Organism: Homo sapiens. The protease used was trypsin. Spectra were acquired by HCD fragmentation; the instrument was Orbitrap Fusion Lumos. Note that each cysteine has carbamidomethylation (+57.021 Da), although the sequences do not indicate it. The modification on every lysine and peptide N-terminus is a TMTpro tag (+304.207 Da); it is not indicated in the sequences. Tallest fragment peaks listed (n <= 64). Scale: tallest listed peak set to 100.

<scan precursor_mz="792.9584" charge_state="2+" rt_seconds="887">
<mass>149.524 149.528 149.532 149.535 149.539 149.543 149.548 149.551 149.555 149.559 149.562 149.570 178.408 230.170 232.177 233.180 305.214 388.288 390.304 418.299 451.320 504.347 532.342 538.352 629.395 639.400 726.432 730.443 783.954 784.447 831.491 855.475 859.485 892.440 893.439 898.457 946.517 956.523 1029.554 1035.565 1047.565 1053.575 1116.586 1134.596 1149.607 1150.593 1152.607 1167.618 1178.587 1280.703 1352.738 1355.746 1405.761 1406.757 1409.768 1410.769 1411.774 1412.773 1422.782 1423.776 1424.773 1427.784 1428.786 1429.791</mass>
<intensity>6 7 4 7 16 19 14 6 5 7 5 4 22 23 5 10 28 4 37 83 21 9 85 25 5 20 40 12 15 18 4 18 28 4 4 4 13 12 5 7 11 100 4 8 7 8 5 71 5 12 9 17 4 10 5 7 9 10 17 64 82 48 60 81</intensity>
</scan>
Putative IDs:
  INPTESTSK (confident, 99%)
Mods: only the fixed ones
Chemical formula: C56[13C]14H119N13[15N]4O23
Calculated monoisotopic mass: 1583.9016 Da
Mass error: +0.4 ppm
Explained intensity: 53%
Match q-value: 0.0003
Neutral mass: 1583.902 Da
Residues whose order the peaks leave open: none
Fragment ions:
tag ion	305.214
a1	390.304
b1	418.299
y1	451.320
a2	504.347
b2	532.342
y2	538.352
b3	629.395
y3	639.400
y4	726.432
b4	730.443
precursor-18^2	783.954
precursor-17^2	784.447
a5	831.491
y5	855.475
b5	859.485
b6	946.517
y6	956.523
b7-18	1029.554
y7-18	1035.565
b7	1047.565
y7	1053.575
b8-18	1116.586
b8	1134.596
y8-18	1149.607
y8-17	1150.593
y8	1167.618